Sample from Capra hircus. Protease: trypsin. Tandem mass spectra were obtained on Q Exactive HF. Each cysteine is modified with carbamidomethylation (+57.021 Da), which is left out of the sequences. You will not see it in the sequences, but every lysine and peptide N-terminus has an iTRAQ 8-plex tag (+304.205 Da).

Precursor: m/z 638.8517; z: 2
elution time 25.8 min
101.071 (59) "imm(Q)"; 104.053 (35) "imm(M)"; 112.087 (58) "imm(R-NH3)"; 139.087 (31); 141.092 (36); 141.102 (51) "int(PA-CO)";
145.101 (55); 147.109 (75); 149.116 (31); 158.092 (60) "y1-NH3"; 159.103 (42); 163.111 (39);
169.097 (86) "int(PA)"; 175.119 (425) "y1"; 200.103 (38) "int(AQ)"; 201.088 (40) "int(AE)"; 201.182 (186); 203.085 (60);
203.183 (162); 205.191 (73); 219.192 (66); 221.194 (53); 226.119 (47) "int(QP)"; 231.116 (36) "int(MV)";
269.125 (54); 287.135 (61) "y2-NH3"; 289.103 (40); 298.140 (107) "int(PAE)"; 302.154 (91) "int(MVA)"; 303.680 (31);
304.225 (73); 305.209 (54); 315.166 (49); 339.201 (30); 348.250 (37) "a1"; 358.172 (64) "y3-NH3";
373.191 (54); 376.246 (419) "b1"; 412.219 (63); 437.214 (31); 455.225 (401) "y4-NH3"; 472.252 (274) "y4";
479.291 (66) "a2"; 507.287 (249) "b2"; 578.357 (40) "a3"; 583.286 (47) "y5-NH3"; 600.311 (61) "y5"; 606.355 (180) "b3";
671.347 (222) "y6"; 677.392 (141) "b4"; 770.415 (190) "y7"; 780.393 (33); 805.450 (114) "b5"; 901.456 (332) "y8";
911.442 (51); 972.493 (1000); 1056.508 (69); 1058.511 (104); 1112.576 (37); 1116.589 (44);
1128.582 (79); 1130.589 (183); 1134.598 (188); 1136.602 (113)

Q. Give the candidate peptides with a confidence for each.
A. AMVAQPAER (secure)

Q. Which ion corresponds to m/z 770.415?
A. Ion: y7. m/z: 770.415. Corresponds to the last 7 residues (VAQPAER), charge 1+.

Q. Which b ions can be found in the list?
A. b1, b2, b3, b4 and b5.